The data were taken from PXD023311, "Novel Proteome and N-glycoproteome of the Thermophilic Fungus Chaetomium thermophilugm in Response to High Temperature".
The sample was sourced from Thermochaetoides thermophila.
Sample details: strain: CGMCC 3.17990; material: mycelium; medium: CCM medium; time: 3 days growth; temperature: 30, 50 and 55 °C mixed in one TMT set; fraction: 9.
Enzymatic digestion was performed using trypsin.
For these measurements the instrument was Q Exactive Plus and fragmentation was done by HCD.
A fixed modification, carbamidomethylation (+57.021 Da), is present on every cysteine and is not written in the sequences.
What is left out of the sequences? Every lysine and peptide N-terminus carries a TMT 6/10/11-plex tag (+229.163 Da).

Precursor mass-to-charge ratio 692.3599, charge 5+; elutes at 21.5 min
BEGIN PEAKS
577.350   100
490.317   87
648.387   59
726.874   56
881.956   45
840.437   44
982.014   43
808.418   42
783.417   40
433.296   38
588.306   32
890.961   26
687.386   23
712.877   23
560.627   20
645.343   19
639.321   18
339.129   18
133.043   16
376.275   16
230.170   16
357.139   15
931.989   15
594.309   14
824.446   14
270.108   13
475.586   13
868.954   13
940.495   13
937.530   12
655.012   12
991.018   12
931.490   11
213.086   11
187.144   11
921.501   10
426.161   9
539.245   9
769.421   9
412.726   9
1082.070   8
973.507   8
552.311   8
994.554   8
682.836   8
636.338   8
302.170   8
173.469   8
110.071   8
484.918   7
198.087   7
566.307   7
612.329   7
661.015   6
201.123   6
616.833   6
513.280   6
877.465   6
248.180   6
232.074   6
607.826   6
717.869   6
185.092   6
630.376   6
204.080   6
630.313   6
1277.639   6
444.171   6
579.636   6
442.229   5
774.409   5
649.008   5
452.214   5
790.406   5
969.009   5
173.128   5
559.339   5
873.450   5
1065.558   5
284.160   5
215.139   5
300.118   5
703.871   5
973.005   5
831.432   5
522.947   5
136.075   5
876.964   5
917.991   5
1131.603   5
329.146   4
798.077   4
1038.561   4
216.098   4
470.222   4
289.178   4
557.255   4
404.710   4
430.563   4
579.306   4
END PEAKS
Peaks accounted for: 110.07 [H immonium], 133.04 [C(cam) immonium], 136.08 [Y immonium], 173.13 [int TV-CO], 185.09 [int SP], 187.14 [int TI-CO], 198.09 [int NT-H2O], 201.12 [int TV], 204.08 [int CA-CO], 213.09 [int PD], 215.14 [int TI], 216.10 [int NT], 230.17 [whole tag], 232.07 [int CA], 270.11 [int PDG], 284.16 [int TVT-H2O], 289.18 [y_4 2+], 300.12 [int SPD], 302.17 [int TVT], 357.14 [int SPDG], 376.28 [y_1], 404.71 [y_6 2+], 412.73 [b_5 2+], 430.56 [b_10 3+], 433.30 [y_2], 470.22 [int PDGSL], 484.92 [b_11 3+], 490.32 [y_3], 559.34 [y_4-H2O], 560.63 [b_13 3+], 566.31 [b_8 2+], 577.35 [y_4], 594.31 [b_14 3+], 607.83 [b_9-H2O 2+], 616.83 [b_9 2+], 630.31 [y_11-H2O 2+], 630.38 [y_5-H2O], 636.34 [b_10-H2O 2+], 639.32 [y_11 2+], 645.34 [b_10 2+], 648.39 [y_5], 661.02 [b_16 3+], 682.84 [y_12 2+], 687.39 [b_4], 717.87 [b_11-H2O 2+], 726.87 [b_11 2+], 774.41 [b_12-H2O 2+], 783.42 [b_12 2+], 790.41 [y_6-H2O], 808.42 [y_6], 824.45 [b_5], 831.43 [b_13-H2O 2+], 840.44 [b_13 2+], 881.96 [b_14-H2O 2+], 890.96 [b_14 2+], 921.50 [y_7], 931.49 [b_15-H2O 2+], 931.99 [b_15-NH3 2+], 937.53 [b_6], 940.50 [b_15 2+], 982.01 [b_16-H2O 2+], 991.02 [b_16 2+], 994.55 [b_7], 1038.56 [b_17-H2O 2+], 1065.56 [y_9], 1082.07 [b_18-H2O 2+], 1131.60 [b_8], 1277.64 [y_11]
Proposed sequence: LQTDHIGHTGYINTVTISPDGSLCASGGK, confident, 99%
Modified residues: only the fixed ones; Theoretical neutral mass: 3456.7713 Da; Error: -2.4 ppm; Matched intensity: 80%; Backbone bonds with an ion: 23 of 28; Precursor neutral mass: 3456.763 Da; Order not shown by the fragments: L1-D4, P19-D20, G21-S22